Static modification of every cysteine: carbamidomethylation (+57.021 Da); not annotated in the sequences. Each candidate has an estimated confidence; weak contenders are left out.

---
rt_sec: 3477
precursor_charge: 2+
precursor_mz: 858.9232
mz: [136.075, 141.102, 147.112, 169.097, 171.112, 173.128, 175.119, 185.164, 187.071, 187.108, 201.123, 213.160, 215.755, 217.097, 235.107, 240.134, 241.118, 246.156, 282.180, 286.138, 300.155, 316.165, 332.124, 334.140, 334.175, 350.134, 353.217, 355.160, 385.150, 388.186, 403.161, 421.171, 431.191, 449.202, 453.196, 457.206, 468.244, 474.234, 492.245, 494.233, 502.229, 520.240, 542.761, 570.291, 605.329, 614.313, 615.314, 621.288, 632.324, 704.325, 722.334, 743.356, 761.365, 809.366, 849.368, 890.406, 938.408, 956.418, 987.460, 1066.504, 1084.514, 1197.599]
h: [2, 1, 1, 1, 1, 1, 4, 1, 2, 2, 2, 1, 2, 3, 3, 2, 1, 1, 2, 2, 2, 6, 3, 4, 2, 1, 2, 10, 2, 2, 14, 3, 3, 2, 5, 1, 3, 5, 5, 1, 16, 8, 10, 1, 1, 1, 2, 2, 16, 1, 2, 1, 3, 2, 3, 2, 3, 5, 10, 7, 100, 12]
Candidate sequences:
- ADFSVIPPEEPATSEK [99%]
Molecular formula: C76H117N17O28
Calculated mass: 1715.8254 Da
Backbone bonds with an ion: 10 of 15
Stretches of unproven order: A1-D2, P11-E15
Fragment assignments: 141.10 (internal PA-CO), 147.11 (y1), 169.10 (internal PA), 185.16 (internal VI-CO), 187.07 (b2), 187.11 (internal SV), 213.16 (internal VI), 217.10 (internal FS-H2O), 235.11 (internal FS), 316.17 (internal FSV-H2O), 332.12 (internal DFS-H2O), 334.14 (b3), 334.18 (internal FSV), 350.13 (internal DFS), 403.16 (b4-H2O), 421.17 (b4), 449.20 (internal DFSV), 453.20 (internal PPEE), 492.25 (a5), 494.23 (y9++), 502.23 (b5-H2O), 520.24 (b5), 542.76 (y10++), 614.31 (y6-H2O), 615.31 (b6-H2O), 621.29 (internal PPEEPA), 632.32 (y6), 743.36 (y7-H2O), 761.37 (y7), 890.41 (y8), 987.46 (y9), 1066.50 (y10-H2O), 1084.51 (y10), 1197.60 (y11)

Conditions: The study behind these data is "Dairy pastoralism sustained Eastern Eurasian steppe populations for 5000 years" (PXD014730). Conditions of this sample: organism: Homo sapiens (ancient); material: dental calculus; extract: demineralized, SP3 protein extraction. Cleavage enzyme: trypsin. The instrument was Q Exactive.